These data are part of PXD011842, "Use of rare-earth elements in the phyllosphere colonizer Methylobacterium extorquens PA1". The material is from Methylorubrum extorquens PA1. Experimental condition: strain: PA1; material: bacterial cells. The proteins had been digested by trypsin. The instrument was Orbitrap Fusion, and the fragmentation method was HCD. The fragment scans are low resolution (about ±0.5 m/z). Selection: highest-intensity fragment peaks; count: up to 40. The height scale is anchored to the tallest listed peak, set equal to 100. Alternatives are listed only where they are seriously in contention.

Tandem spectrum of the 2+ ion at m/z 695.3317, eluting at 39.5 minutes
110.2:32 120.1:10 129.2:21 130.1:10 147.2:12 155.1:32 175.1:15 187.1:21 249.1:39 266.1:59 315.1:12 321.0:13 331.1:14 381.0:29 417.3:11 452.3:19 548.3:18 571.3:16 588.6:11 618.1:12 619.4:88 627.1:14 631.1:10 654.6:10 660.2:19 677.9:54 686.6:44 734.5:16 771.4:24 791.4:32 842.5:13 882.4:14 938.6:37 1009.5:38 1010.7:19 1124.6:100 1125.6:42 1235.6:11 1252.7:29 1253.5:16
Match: HQDAFGDAPIYR
Est. probability: 99%
Molecular formula: C62H88N18O19; Bond coverage: 9 of 11; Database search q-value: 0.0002; Neutral mass: 1388.649 Da; Order not fixed by the main ion series: P9-Y11
Ions assigned:
110.2 32 ?
120.1 10 Imm-F
129.2 21 ?
130.1 10 ?
147.2 12 ?
155.1 32 ?
175.1 15 y1
187.1 21 ?
249.1 39 b2-17
266.1 59 b2
315.1 12 ?
321.0 13 ?
331.1 14 ?
381.0 29 b3
417.3 11 ?
452.3 19 b4
548.3 18 y4
571.3 16 a5
588.6 11 ?
618.1 12 y11-18^2
619.4 88 y5
627.1 14 y11^2
631.1 10 ?
654.6 10 ?
660.2 19 ?
677.9 54 ?
686.6 44 precursor-18^2
734.5 16 y6
771.4 24 b7
791.4 32 y7
842.5 13 b8
882.4 14 ?
938.6 37 y8
1009.5 38 y9
1010.7 19 ?
1124.6 100 y10
1125.6 42 y10 iso1
1235.6 11 y11-17
1252.7 29 y11
1253.5 16 y11 iso1